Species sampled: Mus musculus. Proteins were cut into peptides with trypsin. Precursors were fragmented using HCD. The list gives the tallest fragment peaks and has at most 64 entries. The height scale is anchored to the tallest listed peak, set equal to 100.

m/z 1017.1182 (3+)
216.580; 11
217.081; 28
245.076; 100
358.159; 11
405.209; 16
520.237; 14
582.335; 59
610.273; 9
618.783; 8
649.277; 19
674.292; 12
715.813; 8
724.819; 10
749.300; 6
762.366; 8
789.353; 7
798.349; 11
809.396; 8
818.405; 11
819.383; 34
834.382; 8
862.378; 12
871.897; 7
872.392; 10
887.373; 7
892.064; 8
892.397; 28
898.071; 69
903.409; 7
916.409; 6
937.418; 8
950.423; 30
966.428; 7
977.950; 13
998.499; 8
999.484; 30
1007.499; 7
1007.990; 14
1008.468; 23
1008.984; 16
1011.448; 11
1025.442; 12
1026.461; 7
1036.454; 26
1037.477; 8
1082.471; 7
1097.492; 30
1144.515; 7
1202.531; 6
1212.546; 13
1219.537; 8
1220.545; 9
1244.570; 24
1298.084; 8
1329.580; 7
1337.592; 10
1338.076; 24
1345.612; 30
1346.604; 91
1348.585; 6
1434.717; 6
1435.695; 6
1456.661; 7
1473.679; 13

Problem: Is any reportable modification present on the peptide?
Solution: No, nothing to report.

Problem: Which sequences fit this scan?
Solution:
#1 DEIPGDNNHNLYGHQTFFMGIEDNSGK - 99%

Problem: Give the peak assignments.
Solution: 217.08 = a2+ | 245.08 = b2+ | 358.16 = b3+ | 405.21 = y4+ | 520.24 = y5+ | 610.27 = b11++ | 649.28 = y6+ | 762.37 = y7+ | 819.38 = y8+ | 834.38 = y15++ | 898.07 = y24+++ | 903.41 = b16++ | 950.42 = y9+ | 1011.45 = p-NH3+++ | 1097.49 = y10+ | 1144.52 = b20++ | 1202.53 = b11-NH3+ | 1219.54 = b11+ | 1220.55 = b11+ M+1 | 1244.57 = y11+ | 1298.08 = y23++ | 1337.59 = y24-H2O++ | 1338.08 = y24-NH3++ | 1345.61 = y12+ | 1346.60 = y24++ | 1456.66 = y13-NH3+ | 1473.68 = y13+